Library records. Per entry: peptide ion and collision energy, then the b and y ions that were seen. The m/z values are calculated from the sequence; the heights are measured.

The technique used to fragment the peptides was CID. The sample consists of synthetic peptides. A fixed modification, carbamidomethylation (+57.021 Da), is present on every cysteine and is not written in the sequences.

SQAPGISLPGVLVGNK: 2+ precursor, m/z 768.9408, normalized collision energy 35
mz 216.098 intens 1 <b_2>
mz 261.156 intens 1 <y_2>
mz 287.135 intens 7 <b_3>
mz 318.177 intens 4 <y_3>
mz 384.188 intens 1 <b_4>
mz 392.240 intens 1 <y_8²⁺>
mz 417.246 intens 3 <y_4>
mz 441.209 intens 1 <b_5>
mz 492.298 intens 1 <y_10²⁺>
mz 530.330 intens 8 <y_5>
mz 548.840 intens 1 <y_11²⁺>
mz 554.293 intens 10 <b_6>
mz 577.351 intens 1 <y_12²⁺>
mz 625.877 intens 100 <y_13²⁺>
mz 629.398 intens 1 <y_6>
mz 641.325 intens 4 <b_7>
mz 661.396 intens 46 <y_14²⁺>
mz 686.420 intens 1 <y_7>
mz 725.425 intens 1 <y_15²⁺>
mz 754.409 intens 14 <b_8>
mz 783.472 intens 38 <y_8>
mz 851.462 intens 1 <b_9>
mz 896.556 intens 10 <y_9>
mz 908.484 intens 1 <b_10>
mz 983.588 intens 32 <y_10>
mz 1007.552 intens 5 <b_11>
mz 1096.672 intens 2 <y_11>
mz 1120.636 intens 2 <b_12>
mz 1153.694 intens 2 <y_12>
mz 1219.704 intens 5 <b_13>
mz 1250.747 intens 30 <y_13>
mz 1276.726 intens 1 <b_14>
mz 1321.784 intens 4 <y_14>
mz 1390.769 intens 1 <b_15>

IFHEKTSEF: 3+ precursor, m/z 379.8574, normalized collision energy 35
mz 166.086 intens 67 <y_1>
mz 261.160 intens 1 <b_2>
mz 264.134 intens 1 <b_4²⁺>
mz 328.182 intens 2 <b_5²⁺>
mz 370.677 intens 65 <y_6²⁺>
mz 398.219 intens 9 <b_3>
mz 422.222 intens 3 <b_7²⁺>
mz 439.206 intens 8 <y_7²⁺>
mz 483.209 intens 1 <y_4>
mz 486.743 intens 100 <b_8²⁺>
mz 512.740 intens 77 <y_8²⁺>
mz 527.261 intens 5 <b_4>
mz 611.304 intens 4 <y_5>
mz 740.346 intens 1 <y_6>
mz 756.404 intens 2 <b_6>
mz 843.436 intens 1 <b_7>

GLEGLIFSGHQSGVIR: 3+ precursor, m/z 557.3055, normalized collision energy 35
mz 171.113 intens 4 <b_2>
mz 175.119 intens 1 <y_1>
mz 194.139 intens 1 <y_3²⁺>
mz 266.166 intens 1 <y_5²⁺>
mz 288.203 intens 1 <y_2>
mz 300.155 intens 3 <b_3>
mz 330.195 intens 1 <y_6²⁺>
mz 357.177 intens 2 <b_4>
mz 387.271 intens 1 <y_3>
mz 398.725 intens 3 <y_7²⁺>
mz 427.236 intens 29 <y_8²⁺>
mz 444.293 intens 3 <y_4>
mz 470.261 intens 45 <b_5>
mz 470.752 intens 45 <y_9²⁺>
mz 506.267 intens 2 <b_10²⁺>
mz 531.325 intens 3 <y_5>
mz 544.286 intens 82 <y_10²⁺>
mz 570.296 intens 1 <b_11²⁺>
mz 583.345 intens 14 <b_6>
mz 600.828 intens 73 <y_11²⁺>
mz 613.812 intens 3 <b_12²⁺>
mz 642.323 intens 1 <b_13²⁺>
mz 657.370 intens 16 <y_12²⁺>
mz 659.383 intens 2 <y_6>
mz 685.881 intens 76 <y_13²⁺>
mz 691.857 intens 1 <b_14²⁺>
mz 730.413 intens 10 <b_7>
mz 748.399 intens 13 <b_15²⁺>
mz 750.402 intens 100 <y_14²⁺>
mz 796.442 intens 1 <y_7>
mz 806.944 intens 1 <y_15²⁺>
mz 817.445 intens 8 <b_8>
mz 853.464 intens 1 <y_8>
mz 874.467 intens 1 <b_9>
mz 940.496 intens 1 <y_9>
mz 1011.526 intens 1 <b_10>
mz 1087.564 intens 1 <y_10>
mz 1139.584 intens 1 <b_11>
mz 1200.648 intens 1 <y_11>

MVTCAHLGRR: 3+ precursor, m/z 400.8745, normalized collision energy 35
mz 166.114 intens 1 <y_2²⁺>
mz 175.119 intens 12 <y_1>
mz 194.624 intens 1 <y_3²⁺>
mz 231.116 intens 11 <b_2>
mz 251.166 intens 2 <y_4²⁺>
mz 319.696 intens 5 <y_5²⁺>
mz 331.220 intens 3 <y_2>
mz 332.164 intens 3 <b_3>
mz 350.649 intens 13 <b_6²⁺>
mz 355.214 intens 10 <y_6²⁺>
mz 388.242 intens 24 <y_3>
mz 407.191 intens 13 <b_7²⁺>
mz 435.230 intens 4 <y_7²⁺>
mz 435.702 intens 4 <b_8²⁺>
mz 485.754 intens 100 <y_8²⁺>
mz 492.194 intens 11 <b_4>
mz 501.326 intens 24 <y_4>
mz 513.752 intens 6 <b_9²⁺>
mz 535.288 intens 39 <y_9²⁺>
mz 563.232 intens 1 <b_5>
mz 638.385 intens 2 <y_5>
mz 700.291 intens 1 <b_6>
mz 709.422 intens 1 <y_6>
mz 813.375 intens 1 <b_7>
mz 869.452 intens 1 <y_7>

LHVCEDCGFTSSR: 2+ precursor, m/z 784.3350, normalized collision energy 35
mz 251.150 intens 28 <b_2>
mz 262.151 intens 2 <y_2>
mz 349.183 intens 5 <y_3>
mz 350.219 intens 27 <b_3>
mz 450.231 intens 11 <y_4>
mz 465.193 intens 1 <y_8²⁺>
mz 486.189 intens 1 <b_8²⁺>
mz 510.249 intens 4 <b_4>
mz 597.299 intens 4 <y_5>
mz 610.247 intens 1 <b_10²⁺>
mz 639.292 intens 9 <b_5>
mz 653.763 intens 1 <b_11²⁺>
mz 654.321 intens 8 <y_6>
mz 659.264 intens 4 <y_11²⁺>
mz 697.279 intens 1 <b_12²⁺>
mz 727.793 intens 49 <y_12²⁺>
mz 754.319 intens 25 <b_6>
mz 814.351 intens 31 <y_7>
mz 914.349 intens 6 <b_7>
mz 929.378 intens 23 <y_8>
mz 971.371 intens 2 <b_8>
mz 1058.421 intens 19 <y_9>
mz 1118.439 intens 12 <b_9>
mz 1218.451 intens 87 <y_10>
mz 1219.487 intens 22 <b_10>
mz 1306.519 intens 2 <b_11>
mz 1317.520 intens 100 <y_11>
mz 1393.551 intens 3 <b_12>
mz 1454.579 intens 1 <y_12>

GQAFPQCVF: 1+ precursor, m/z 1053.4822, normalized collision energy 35
mz 404.193 intens 1 <b_4>
mz 425.185 intens 5 <y_3>
mz 553.244 intens 1 <y_4>
mz 629.304 intens 4 <b_6>
mz 650.297 intens 100 <y_5>
mz 789.335 intens 7 <b_7>
mz 797.365 intens 23 <y_6>
mz 868.402 intens 9 <y_7>
mz 888.403 intens 53 <b_8>
mz 996.461 intens 1 <y_8>

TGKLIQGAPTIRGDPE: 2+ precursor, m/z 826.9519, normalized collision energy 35
mz 245.113 intens 3 <y_2>
mz 287.171 intens 2 <b_3>
mz 360.140 intens 1 <y_3>
mz 385.232 intens 1 <b_8²⁺>
mz 400.255 intens 7 <b_4>
mz 417.162 intens 1 <y_4>
mz 442.727 intens 1 <y_8²⁺>
mz 478.246 intens 1 <y_9²⁺>
mz 484.282 intens 1 <b_10²⁺>
mz 513.340 intens 11 <b_5>
mz 573.263 intens 3 <y_5>
mz 618.875 intens 3 <b_12²⁺>
mz 627.328 intens 1 <y_12²⁺>
mz 641.398 intens 10 <b_6>
mz 647.385 intens 1 <b_13²⁺>
mz 683.870 intens 1 <y_13²⁺>
mz 686.347 intens 1 <y_6>
mz 698.420 intens 2 <b_7>
mz 704.899 intens 100 <b_14²⁺>
mz 747.917 intens 5 <y_14²⁺>
mz 753.425 intens 2 <b_15²⁺>
mz 769.457 intens 15 <b_8>
mz 776.428 intens 1 <y_15²⁺>
mz 787.394 intens 1 <y_7>
mz 866.509 intens 1 <b_9>
mz 884.447 intens 27 <y_8>
mz 955.484 intens 6 <y_9>
mz 967.557 intens 1 <b_10>
mz 1012.506 intens 27 <y_10>
mz 1080.641 intens 3 <b_11>
mz 1140.564 intens 14 <y_11>
mz 1236.742 intens 1 <b_12>
mz 1253.648 intens 11 <y_12>
mz 1293.764 intens 1 <b_13>
mz 1366.733 intens 5 <y_13>
mz 1408.791 intens 19 <b_14>
mz 1494.828 intens 1 <y_14>
mz 1505.844 intens 1 <b_15>

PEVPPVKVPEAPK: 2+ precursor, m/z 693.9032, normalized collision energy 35
mz 227.103 intens 11 <b_2>
mz 244.166 intens 6 <y_2>
mz 315.203 intens 6 <y_3>
mz 320.687 intens 1 <y_6²⁺>
mz 326.171 intens 12 <b_3>
mz 374.224 intens 1 <b_7²⁺>
mz 384.734 intens 1 <y_7²⁺>
mz 423.224 intens 2 <b_4>
mz 434.269 intens 1 <y_8²⁺>
mz 444.245 intens 1 <y_4>
mz 472.284 intens 1 <b_9²⁺>
mz 482.795 intens 7 <y_9²⁺>
mz 520.277 intens 1 <b_5>
mz 531.321 intens 100 <y_10²⁺>
mz 541.298 intens 12 <y_5>
mz 572.324 intens 4 <b_11²⁺>
mz 580.856 intens 47 <y_11²⁺>
mz 619.345 intens 6 <b_6>
mz 620.850 intens 3 <b_12²⁺>
mz 640.366 intens 6 <y_6>
mz 645.377 intens 3 <y_12²⁺>
mz 747.440 intens 4 <b_7>
mz 768.461 intens 4 <y_7>
mz 846.508 intens 6 <b_8>
mz 867.530 intens 1 <y_8>
mz 943.561 intens 1 <b_9>
mz 964.583 intens 16 <y_9>
mz 1061.635 intens 62 <y_10>
mz 1072.604 intens 9 <b_10>
mz 1143.641 intens 15 <b_11>
mz 1160.704 intens 3 <y_11>
mz 1240.694 intens 1 <b_12>
mz 1289.746 intens 1 <y_12>

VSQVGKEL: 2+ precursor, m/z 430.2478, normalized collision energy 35
mz 132.102 intens 10 <y_1>
mz 187.108 intens 21 <b_2>
mz 261.145 intens 11 <y_2>
mz 315.166 intens 31 <b_3>
mz 337.198 intens 64 <y_6²⁺>
mz 364.701 intens 18 <b_7²⁺>
mz 380.714 intens 13 <y_7²⁺>
mz 389.239 intens 10 <y_3>
mz 414.235 intens 62 <b_4>
mz 446.261 intens 100 <y_4>
mz 471.256 intens 7 <b_5>
mz 545.329 intens 84 <y_5>
mz 599.351 intens 16 <b_6>
mz 673.388 intens 46 <y_6>
mz 728.394 intens 55 <b_7>
mz 760.420 intens 21 <y_7>

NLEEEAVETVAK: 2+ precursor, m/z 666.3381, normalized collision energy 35
mz 218.150 intens 6 <y_2>
mz 228.134 intens 18 <b_2>
mz 317.218 intens 4 <y_3>
mz 357.177 intens 19 <b_3>
mz 359.211 intens 1 <y_7²⁺>
mz 418.266 intens 25 <y_4>
mz 486.219 intens 13 <b_4>
mz 488.253 intens 1 <y_9²⁺>
mz 547.309 intens 45 <y_5>
mz 552.775 intens 6 <y_10²⁺>
mz 609.317 intens 11 <y_11²⁺>
mz 615.262 intens 15 <b_5>
mz 646.377 intens 29 <y_6>
mz 686.299 intens 14 <b_6>
mz 717.414 intens 31 <y_7>
mz 785.368 intens 25 <b_7>
mz 846.457 intens 36 <y_8>
mz 914.410 intens 16 <b_8>
mz 975.499 intens 72 <y_9>
mz 1015.458 intens 6 <b_9>
mz 1104.542 intens 100 <y_10>
mz 1114.526 intens 5 <b_10>
mz 1185.563 intens 9 <b_11>
mz 1217.626 intens 1 <y_11>

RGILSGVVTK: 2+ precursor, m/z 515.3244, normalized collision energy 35
mz 147.113 intens 2 <y_1>
mz 214.130 intens 1 <b_2>
mz 248.160 intens 39 <y_2>
mz 252.163 intens 1 <y_5²⁺>
mz 264.169 intens 1 <b_5²⁺>
mz 292.679 intens 1 <b_6²⁺>
mz 327.214 intens 2 <b_3>
mz 342.214 intens 3 <b_7²⁺>
mz 347.229 intens 14 <y_3>
mz 352.221 intens 1 <y_7²⁺>
mz 391.748 intens 3 <b_8²⁺>
mz 437.274 intens 1 <y_9²⁺>
mz 440.298 intens 5 <b_4>
mz 442.272 intens 21 <b_9²⁺>
mz 446.297 intens 1 <y_4>
mz 503.319 intens 3 <y_5>
mz 527.330 intens 3 <b_5>
mz 584.352 intens 17 <b_6>
mz 590.351 intens 4 <y_6>
mz 683.420 intens 63 <b_7>
mz 703.435 intens 4 <y_7>
mz 782.488 intens 100 <b_8>
mz 816.519 intens 1 <y_8>
mz 873.540 intens 5 <y_9>
mz 883.536 intens 38 <b_9>

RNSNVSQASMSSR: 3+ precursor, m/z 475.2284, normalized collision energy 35
mz 136.079 intens 4 <b_2²⁺>
mz 175.095 intens 28 <y_3²⁺>
mz 175.119 intens 28 <y_1>
mz 179.595 intens 1 <b_3²⁺>
mz 236.617 intens 2 <b_4²⁺>
mz 240.615 intens 7 <y_4²⁺>
mz 262.151 intens 43 <y_2>
mz 271.151 intens 4 <b_2>
mz 284.131 intens 11 <y_5²⁺>
mz 286.151 intens 20 <b_5²⁺>
mz 319.650 intens 13 <y_6²⁺>
mz 329.667 intens 50 <b_6²⁺>
mz 349.183 intens 47 <y_3>
mz 358.183 intens 13 <b_3>
mz 383.679 intens 29 <y_7²⁺>
mz 393.696 intens 44 <b_7²⁺>
mz 427.195 intens 51 <y_8²⁺>
mz 429.215 intens 100 <b_8²⁺>
mz 472.226 intens 7 <b_4>
mz 472.731 intens 3 <b_9²⁺>
mz 476.729 intens 2 <y_9²⁺>
mz 480.223 intens 29 <y_4>
mz 533.751 intens 43 <y_10²⁺>
mz 538.251 intens 40 <b_10²⁺>
mz 567.255 intens 94 <y_5>
mz 571.295 intens 51 <b_5>
mz 577.267 intens 10 <y_11²⁺>
mz 581.767 intens 47 <b_11²⁺>
mz 625.283 intens 35 <b_12²⁺>
mz 634.288 intens 13 <y_12²⁺>
mz 638.293 intens 100 <y_6>
mz 658.327 intens 25 <b_6>
mz 766.351 intens 32 <y_7>
mz 786.385 intens 8 <b_7>
mz 853.383 intens 7 <y_8>
mz 857.422 intens 7 <b_8>
mz 944.454 intens 2 <b_9>
mz 952.452 intens 1 <y_9>

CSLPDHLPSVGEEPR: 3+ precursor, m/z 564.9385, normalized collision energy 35
mz 175.119 intens 1 <y_1>
mz 201.111 intens 1 <y_3²⁺>
mz 248.070 intens 8 <b_2>
mz 272.172 intens 17 <y_2>
mz 294.143 intens 1 <y_5²⁺>
mz 355.650 intens 28 <b_6²⁺>
mz 361.154 intens 21 <b_3>
mz 387.193 intens 1 <y_7²⁺>
mz 401.214 intens 8 <y_3>
mz 412.192 intens 57 <b_7²⁺>
mz 435.719 intens 84 <y_8²⁺>
mz 458.207 intens 2 <b_4>
mz 460.718 intens 3 <b_8²⁺>
mz 492.261 intens 15 <y_9²⁺>
mz 504.234 intens 13 <b_9²⁺>
mz 530.257 intens 14 <y_4>
mz 553.769 intens 32 <b_10²⁺>
mz 560.791 intens 1 <y_10²⁺>
mz 573.234 intens 4 <b_5>
mz 582.279 intens 7 <b_11²⁺>
mz 587.278 intens 58 <y_5>
mz 618.304 intens 2 <y_11²⁺>
mz 646.801 intens 11 <b_12²⁺>
mz 666.831 intens 100 <y_12²⁺>
mz 686.347 intens 10 <y_6>
mz 710.293 intens 21 <b_6>
mz 711.322 intens 21 <b_13²⁺>
mz 723.373 intens 41 <y_13²⁺>
mz 759.848 intens 4 <b_14²⁺>
mz 766.889 intens 7 <y_14²⁺>
mz 773.379 intens 7 <y_7>
mz 823.377 intens 31 <b_7>
mz 870.432 intens 75 <y_8>
mz 983.516 intens 2 <y_9>
mz 1007.461 intens 6 <b_9>
mz 1106.530 intens 3 <b_10>

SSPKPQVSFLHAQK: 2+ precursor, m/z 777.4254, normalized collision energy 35
mz 272.124 intens 1 <b_3>
mz 275.171 intens 1 <y_2>
mz 346.208 intens 4 <y_3>
mz 400.219 intens 1 <b_4>
mz 406.219 intens 1 <b_8²⁺>
mz 415.730 intens 1 <y_7²⁺>
mz 465.264 intens 1 <y_8²⁺>
mz 483.267 intens 6 <y_4>
mz 497.272 intens 1 <b_5>
mz 529.293 intens 1 <y_9²⁺>
mz 536.295 intens 1 <b_10²⁺>
mz 577.819 intens 21 <y_10²⁺>
mz 596.352 intens 4 <y_5>
mz 604.825 intens 2 <b_11²⁺>
mz 625.330 intens 1 <b_6>
mz 640.343 intens 5 <b_12²⁺>
mz 641.867 intens 2 <y_11²⁺>
mz 690.393 intens 67 <y_12²⁺>
mz 704.373 intens 18 <b_13²⁺>
mz 724.399 intens 4 <b_7>
mz 743.420 intens 4 <y_6>
mz 811.431 intens 1 <b_8>
mz 830.452 intens 13 <y_7>
mz 929.520 intens 5 <y_8>
mz 958.499 intens 1 <b_9>
mz 1057.579 intens 2 <y_9>
mz 1071.583 intens 5 <b_10>
mz 1154.632 intens 100 <y_10>
mz 1208.642 intens 6 <b_11>
mz 1279.679 intens 6 <b_12>
mz 1282.727 intens 2 <y_11>
mz 1379.779 intens 1 <y_12>
mz 1407.738 intens 1 <b_13>